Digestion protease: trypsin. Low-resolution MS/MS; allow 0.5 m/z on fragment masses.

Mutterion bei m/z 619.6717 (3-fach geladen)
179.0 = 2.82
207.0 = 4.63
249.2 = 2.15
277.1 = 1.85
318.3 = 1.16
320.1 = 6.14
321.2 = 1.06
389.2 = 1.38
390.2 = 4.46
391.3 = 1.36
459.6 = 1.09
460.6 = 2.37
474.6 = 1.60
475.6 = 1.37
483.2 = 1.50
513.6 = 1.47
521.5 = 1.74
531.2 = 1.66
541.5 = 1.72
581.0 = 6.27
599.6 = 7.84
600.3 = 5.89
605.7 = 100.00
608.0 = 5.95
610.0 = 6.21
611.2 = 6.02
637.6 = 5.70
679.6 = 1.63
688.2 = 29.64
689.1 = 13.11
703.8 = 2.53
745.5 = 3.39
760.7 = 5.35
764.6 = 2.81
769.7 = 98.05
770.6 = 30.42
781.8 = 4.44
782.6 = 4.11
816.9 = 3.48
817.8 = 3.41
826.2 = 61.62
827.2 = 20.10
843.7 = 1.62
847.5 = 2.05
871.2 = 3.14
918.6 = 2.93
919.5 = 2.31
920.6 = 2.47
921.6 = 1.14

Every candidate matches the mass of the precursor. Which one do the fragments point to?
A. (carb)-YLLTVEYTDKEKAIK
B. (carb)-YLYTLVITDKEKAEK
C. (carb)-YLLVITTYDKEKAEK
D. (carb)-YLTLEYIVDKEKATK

The answer is B. A count of matched b and y ions gives 5 for A, 12 for B, 6 for C and 6 for D.

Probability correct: 85%
Interpreted peaks:
- a1, 179.0
- b1, 207.0
- b2, 320.1
- y10^2+, 581.0
- y11^2+, 637.6
- y12^2+, 688.2
- y13^2+, 769.7
- y14^2+, 826.2
- y7, 847.5